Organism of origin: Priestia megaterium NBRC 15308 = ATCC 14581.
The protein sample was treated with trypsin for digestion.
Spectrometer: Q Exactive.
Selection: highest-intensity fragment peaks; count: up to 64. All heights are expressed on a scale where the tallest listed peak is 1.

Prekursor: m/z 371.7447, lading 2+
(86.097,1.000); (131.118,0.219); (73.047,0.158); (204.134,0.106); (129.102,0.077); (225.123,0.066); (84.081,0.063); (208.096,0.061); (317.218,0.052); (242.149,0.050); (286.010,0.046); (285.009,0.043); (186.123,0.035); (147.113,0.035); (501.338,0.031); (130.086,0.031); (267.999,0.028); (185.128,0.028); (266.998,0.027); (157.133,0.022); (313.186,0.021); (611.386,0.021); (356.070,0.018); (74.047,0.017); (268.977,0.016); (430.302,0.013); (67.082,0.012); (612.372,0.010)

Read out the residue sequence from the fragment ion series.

A neutral mass of 741.475 Da follows from the precursor at m/z 371.7447 with charge 2+.

y ladder, starting at 19.018 for water plus a proton, read from the C-terminus:
y1 147.113: +128.095 = K
y2 204.134: +57.021 = G
y3 317.218: +113.084 = L/I
y4 430.302: +113.084 = L/I
y5 501.338: +71.036 = A
The whole peptide (MH+) lies 241.14 above the last y ion, matching tentatively L/I + Q, order unknown

b series, read from the N-terminus, starting from a proton (1.007):
b2 242.149: +241.142 = tentatively L/I + Q, order unknown
b3 313.186: +71.037 = A

Partial sequence: <gap 241.142>ALLGK. Mass does not tell L from I, so L stands for either.

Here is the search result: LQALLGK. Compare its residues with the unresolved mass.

LQ accounts for the 241.142 gap (calc. 241.143).
Total: 741.475 Da calculated, 741.475 Da from the precursor.

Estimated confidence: 99%
Assigned peaks: 86.097 = imm. L/I, 204.134 = y2, 129.102 = y1-H2O, 225.123 = b2-NH3, 84.081 = imm. K-NH3, 317.218 = y3, 242.149 = b2, 186.123 = y2-H2O, 147.113 = y1, 501.338 = y5, 130.086 = y1-NH3, 185.128 = internal AL, 157.133 = internal AL-CO, 313.186 = b3, 430.302 = y4, 612.372 = y6-NH3